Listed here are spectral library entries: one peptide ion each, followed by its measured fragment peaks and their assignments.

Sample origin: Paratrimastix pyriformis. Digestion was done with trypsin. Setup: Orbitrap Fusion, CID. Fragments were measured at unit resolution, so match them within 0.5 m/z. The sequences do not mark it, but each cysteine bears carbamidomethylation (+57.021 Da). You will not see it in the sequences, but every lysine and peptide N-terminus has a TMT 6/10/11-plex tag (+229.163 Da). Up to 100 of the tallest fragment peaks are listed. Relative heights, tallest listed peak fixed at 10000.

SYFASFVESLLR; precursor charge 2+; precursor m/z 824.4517
(317.0 : 2668) b(1)
(376.2 : 1451)
(403.0 : 1138)
(462.1 : 1049) b(2)-18
(478.9 : 1409)
(488.3 : 5420) y(4)
(489.3 : 3638)
(516.6 : 5522)
(522.9 : 1119)
(581.8 : 1283)
(592.1 : 1146)
(609.9 : 1400)
(617.1 : 1033) y(5)
(627.2 : 4434) b(3)
(628.4 : 1219) b(3) iso1
(656.4 : 1091)
(676.6 : 1143)
(685.7 : 2732)
(688.6 : 1124)
(690.4 : 1594)
(699.3 : 1941) y(6)-17
(703.3 : 1891)
(716.3 : 1537) y(6)
(727.3 : 1230)
(734.6 : 4097)
(736.7 : 1120)
(739.9 : 1743)
(742.2 : 1018)
(744.3 : 1143)
(745.3 : 3738)
(748.3 : 1185)
(757.1 : 1630)
(760.6 : 1342)
(763.1 : 975)
(766.9 : 2769)
(772.4 : 1658)
(773.1 : 1443)
(775.5 : 3364)
(776.7 : 1018)
(780.2 : 1252)
(784.6 : 3408)
(785.6 : 984)
(786.5 : 1571)
(789.5 : 1886)
(791.3 : 1835)
(792.3 : 1633)
(794.2 : 1827)
(795.1 : 1229)
(798.1 : 7520)
(798.8 : 1399)
(801.0 : 1143)
(801.9 : 2118)
(802.7 : 2783)
(804.0 : 1903)
(806.5 : 2291)
(807.3 : 2903)
(808.6 : 5479)
(815.2 : 3801) p-18^2+
(816.1 : 10000)
(858.6 : 1085)
(864.4 : 2482)
(878.5 : 2620)
(890.8 : 1153)
(897.4 : 1167)
(910.8 : 1018)
(920.7 : 2030)
(932.2 : 5830) b(6)
(933.3 : 3044) b(6) iso1
(942.5 : 2119)
(950.4 : 1244) y(8)
(951.8 : 2686)
(1001.8 : 1296)
(1015.3 : 1077)
(1021.6 : 2059) y(9)
(1022.5 : 3174)
(1031.4 : 3071) b(7)
(1032.5 : 991) b(7) iso1
(1050.6 : 1556)
(1059.9 : 2588)
(1114.5 : 1608)
(1157.9 : 1174)
(1160.7 : 1720)
(1161.5 : 3245)
(1168.6 : 1925) y(10)
(1169.7 : 3635)
(1182.2 : 1465)
(1182.8 : 1016)
(1216.5 : 1196)
(1230.7 : 1703)
(1247.6 : 1497) b(9)
(1316.0 : 1005)
(1332.5 : 1276)
(1342.4 : 1089)
(1343.8 : 1091)
(1419.8 : 2025)
(1474.7 : 1162)
(1491.8 : 1597)
(1492.7 : 4634)
(1493.9 : 6963)
(1495.0 : 1428)
Estimated confidence: 99%